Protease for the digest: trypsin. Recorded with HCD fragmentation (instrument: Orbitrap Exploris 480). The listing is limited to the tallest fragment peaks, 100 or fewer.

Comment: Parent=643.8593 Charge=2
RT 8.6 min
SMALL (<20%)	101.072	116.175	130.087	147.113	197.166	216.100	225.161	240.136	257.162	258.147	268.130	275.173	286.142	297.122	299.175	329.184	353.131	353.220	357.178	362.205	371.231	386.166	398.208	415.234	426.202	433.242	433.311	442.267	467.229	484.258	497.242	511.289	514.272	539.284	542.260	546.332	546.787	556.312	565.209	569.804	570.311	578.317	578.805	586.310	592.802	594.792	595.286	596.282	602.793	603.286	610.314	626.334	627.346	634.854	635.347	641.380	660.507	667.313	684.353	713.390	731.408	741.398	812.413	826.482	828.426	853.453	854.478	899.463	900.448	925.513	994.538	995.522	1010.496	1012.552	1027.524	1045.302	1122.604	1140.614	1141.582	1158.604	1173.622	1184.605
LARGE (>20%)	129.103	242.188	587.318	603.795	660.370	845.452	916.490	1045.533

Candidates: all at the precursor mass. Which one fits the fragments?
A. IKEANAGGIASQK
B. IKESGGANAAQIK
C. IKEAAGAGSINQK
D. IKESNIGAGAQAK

Best fit: A

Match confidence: 99%
Matched peaks:
101.072 Imm-Q
129.103 y1-H2O
130.087 y1-NH3
147.113 y1
216.100 internal-SQ
225.161 b2-NH3
242.188 b2
257.162 y2-H2O
258.147 y2-NH3
275.173 y2
299.175 internal-AGGI
329.184 internal-KEA
353.220 b3-H2O
362.205 y3
371.231 b3
386.166 internal-EANA
415.234 y4-H2O
433.242 y4
442.267 b4
539.284 b5-NH3
546.332 y5
556.312 b5
578.317 y12-H2O++
578.805 y12-NH3++
587.318 y12++
627.346 b6
634.854 p-H2O++
635.347 p-NH3++
660.370 y7
713.390 y8-H2O
731.408 y8
741.398 b8
826.482 a9
828.426 y9-NH3
845.452 y9
854.478 b9
899.463 y10-NH3
916.490 y10
925.513 b10
994.538 b11-H2O
995.522 b11-NH3
1012.552 b11
1027.524 y11-H2O
1045.533 y11
1122.604 b12-H2O
1140.614 b12
1173.622 y12